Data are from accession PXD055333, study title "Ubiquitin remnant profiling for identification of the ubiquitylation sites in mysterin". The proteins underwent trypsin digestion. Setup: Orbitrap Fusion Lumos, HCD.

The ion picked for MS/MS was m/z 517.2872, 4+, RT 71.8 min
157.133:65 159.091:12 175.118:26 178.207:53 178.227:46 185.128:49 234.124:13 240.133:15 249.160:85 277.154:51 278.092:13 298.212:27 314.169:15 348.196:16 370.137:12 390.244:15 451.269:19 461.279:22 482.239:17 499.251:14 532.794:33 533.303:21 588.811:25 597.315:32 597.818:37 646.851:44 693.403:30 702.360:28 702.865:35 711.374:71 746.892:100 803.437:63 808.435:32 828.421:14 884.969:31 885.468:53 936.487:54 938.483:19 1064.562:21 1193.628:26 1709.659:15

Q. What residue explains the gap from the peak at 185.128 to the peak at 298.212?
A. Gap 113.084: leucine or isoleucine (L/I), residue mass 113.084.

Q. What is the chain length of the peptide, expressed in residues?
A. Number of residues: 16.

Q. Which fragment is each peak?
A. 157.133 (a2); 175.118 (y1); 185.128 (b2); 249.160 (int(LY-CO)); 277.154 (int(LY)); 298.212 (b3); 314.169 (int(LAE)); 451.269 (y3); 461.279 (b4); 532.794 (y7^2); 588.811 (y8-NH3^2); 597.315 (y8^2); 597.818 (y8^2+i); 646.851 (y9^2); 693.403 (y4); 702.360 (y10-H2O^2); 702.865 (y10-NH3^2); 711.374 (y10^2); 746.892 (y11^2); 803.437 (y12^2); 808.435 (y5); 884.969 (y13^2); 885.468 (y13^2+i); 936.487 (y6); 1193.628 (y8)

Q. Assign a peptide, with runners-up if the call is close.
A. LALYLAEVEKQDK[+114.0429]YLR
Confidence in the match: 99%
Close rivals: none

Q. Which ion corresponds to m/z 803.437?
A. The ion y12^2 gives the peak at m/z 803.437; it corresponds to the last 12 residues (LAEVEKQDKYLR), charge 2+.

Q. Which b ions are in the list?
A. b2, b3 and b4.

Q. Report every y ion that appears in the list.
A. y1, y3, y4, y5, y6, y7, y8, y9, y10, y11, y12 and y13.

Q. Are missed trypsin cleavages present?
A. 1 (after K10).